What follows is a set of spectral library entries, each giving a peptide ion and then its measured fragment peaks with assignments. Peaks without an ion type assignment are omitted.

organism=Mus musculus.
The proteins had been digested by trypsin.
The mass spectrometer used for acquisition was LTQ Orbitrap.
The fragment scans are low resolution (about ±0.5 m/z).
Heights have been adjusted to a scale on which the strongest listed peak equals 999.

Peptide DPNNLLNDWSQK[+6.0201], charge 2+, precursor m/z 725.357
368.5/216 <y3>
537.5/142 <b5-NH3 or y4-NH3>
554.4/914 <y4 or b5>
667.4/541 <b6>
668.1/246 <y11++>
669.4/375 <y5>
716.2/620 <precursor-H2O++>
783.5/999 <y6>
784.3/359 <y6 M+1>
896.6/799 <y7>
897.5/335 <y7 M+1>
1009.8/310 <y8>
1010.9/193 <y8 M+1>
1297.5/596 <b11>
1298.5/135 <b11 M+1>
Estimated probability: 99%